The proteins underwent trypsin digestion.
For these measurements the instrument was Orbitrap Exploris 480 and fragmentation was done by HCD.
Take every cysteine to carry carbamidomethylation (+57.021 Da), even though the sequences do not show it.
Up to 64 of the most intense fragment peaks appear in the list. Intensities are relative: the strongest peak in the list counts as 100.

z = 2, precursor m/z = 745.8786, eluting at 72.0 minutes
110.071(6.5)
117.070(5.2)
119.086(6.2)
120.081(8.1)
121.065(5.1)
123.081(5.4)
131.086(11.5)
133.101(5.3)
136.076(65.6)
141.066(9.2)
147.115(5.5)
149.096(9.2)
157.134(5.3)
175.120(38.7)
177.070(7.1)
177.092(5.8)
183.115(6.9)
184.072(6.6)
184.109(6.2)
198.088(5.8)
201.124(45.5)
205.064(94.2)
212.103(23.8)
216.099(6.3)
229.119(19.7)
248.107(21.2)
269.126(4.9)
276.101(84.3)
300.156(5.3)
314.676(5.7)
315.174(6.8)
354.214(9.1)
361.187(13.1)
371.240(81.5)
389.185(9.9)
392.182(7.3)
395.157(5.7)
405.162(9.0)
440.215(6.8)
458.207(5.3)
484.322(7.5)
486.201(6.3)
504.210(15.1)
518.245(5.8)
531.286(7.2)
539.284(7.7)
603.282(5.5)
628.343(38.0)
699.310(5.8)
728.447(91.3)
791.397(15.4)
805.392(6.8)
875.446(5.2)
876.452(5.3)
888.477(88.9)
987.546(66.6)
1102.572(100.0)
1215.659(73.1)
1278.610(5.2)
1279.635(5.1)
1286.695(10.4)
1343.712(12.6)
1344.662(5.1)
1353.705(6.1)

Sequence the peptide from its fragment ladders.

With a charge of 2+, the precursor at m/z 745.8786 amounts to 1489.743 Da as a neutral molecule.

y ions: C-terminus first, starting mass water plus a proton (19.018):
y1 175.120: +156.102 = R
y3 371.240: +196.120 = a mass that would fit P + V
y4 484.322: +113.082 = L/I
y6 728.447: +244.125 = a mass that would fit F + P, or L/I + M
y7 888.477: +160.030 = C(+57.02)
y8 987.546: +99.069 = V
y9 1102.572: +115.026 = D
y10 1215.659: +113.087 = L/I
y11 1286.695: +71.036 = A
y12 1343.712: +57.017 = G
From the last y ion up to MH+: 147.04 = M(+15.99)

We read the b series from the N-terminus, starting from a proton (1.007):
b2 205.064: +204.057 = a mass that would fit G + M(+15.99)
b3 276.101: +71.037 = A
b4 389.185: +113.084 = L/I
b5 504.210: +115.025 = D
b6 603.282: +99.072 = V

Together the steps give M(+15.99)GALDVC<244.125>L<196.120>R, with each open stretch written as its mass. Read L as L or I.

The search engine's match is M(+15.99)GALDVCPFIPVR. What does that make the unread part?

The gap of 244.125 is PF, calculated 244.121.
The gap of 196.120 is PV, calculated 196.121.
Peptide mass: 1489.742 Da (calculated).

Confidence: 0.99
Fragment ions:
immonium F 120.08
b2-CH4SO 141.07
y1 175.12
a2 177.07
int(LD-CO) 201.12
b2 205.06
b3-CH4SO 212.10
int(LD) 229.12
a3 248.11
b3 276.10
int(ALD) 300.16
y3-NH3 354.21
y3 371.24
b4 389.19
int(CPF) 405.16
b5-CH4SO 440.22
y4 484.32
b5-H2O 486.20
b5 504.21
int(CPFI) 518.25
b6-CH4SO 539.28
b6 603.28
b7-CH4SO 699.31
y6 728.45
y7 888.48
y8 987.55
y9 1102.57
y10 1215.66
y11 1286.70
y12 1343.71